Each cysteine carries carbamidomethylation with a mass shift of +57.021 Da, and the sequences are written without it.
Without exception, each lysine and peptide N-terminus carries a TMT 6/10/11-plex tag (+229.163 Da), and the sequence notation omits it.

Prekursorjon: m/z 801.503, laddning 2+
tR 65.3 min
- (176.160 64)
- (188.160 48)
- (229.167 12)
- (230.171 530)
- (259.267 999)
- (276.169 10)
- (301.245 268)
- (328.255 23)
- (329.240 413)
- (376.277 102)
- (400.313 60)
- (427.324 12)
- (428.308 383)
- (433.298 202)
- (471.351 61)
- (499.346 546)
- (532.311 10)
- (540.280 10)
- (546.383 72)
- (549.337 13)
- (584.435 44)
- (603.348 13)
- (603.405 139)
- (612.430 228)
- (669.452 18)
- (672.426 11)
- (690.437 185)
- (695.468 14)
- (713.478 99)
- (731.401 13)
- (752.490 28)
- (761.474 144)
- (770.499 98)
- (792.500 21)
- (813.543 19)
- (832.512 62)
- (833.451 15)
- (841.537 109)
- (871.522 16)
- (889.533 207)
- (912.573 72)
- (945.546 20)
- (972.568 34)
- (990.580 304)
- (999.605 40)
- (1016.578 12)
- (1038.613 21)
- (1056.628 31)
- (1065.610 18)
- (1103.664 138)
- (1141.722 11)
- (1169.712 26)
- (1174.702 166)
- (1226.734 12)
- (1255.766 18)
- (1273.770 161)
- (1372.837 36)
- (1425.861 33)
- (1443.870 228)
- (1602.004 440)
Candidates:
#1 VVAITGAASGLGK: secure
Intensity explained: 77%; Backbone bonds with an ion: 12 of 12; From protein: Glucose 1-dehydrogenase (gdh, P12310); Residues: 9-21; Species: Bacillus subtilis
What each peak is:
230.171  whole tag
301.245  a1
329.240  b1
376.277  y1
400.313  a2
428.308  b2
433.298  y2
471.351  a3
499.346  b3
546.383  y3
584.435  a4
603.405  y4
612.430  b4
672.426  y5-H2O
690.437  y5
695.468  b5-H2O
713.478  b5
752.490  b6-H2O
761.474  y6
770.499  b6
792.500  prec-H2O(2+)
813.543  a7
832.512  y7
841.537  b7
871.522  y8-H2O
889.533  y8
912.573  b8
972.568  y9-H2O
990.580  y9
999.605  b9
1038.613  b10-H2O
1056.628  b10
1103.664  y10
1141.722  a11
1169.712  b11
1174.702  y11
1226.734  b12
1255.766  y12-H2O
1273.770  y12
1602.004  prec

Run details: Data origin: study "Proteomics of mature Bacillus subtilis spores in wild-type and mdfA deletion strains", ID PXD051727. The analysed material came from Bacillus subtilis PY79. Protein cleavage by trypsin. Measurements were performed with Orbitrap Fusion as the instrument.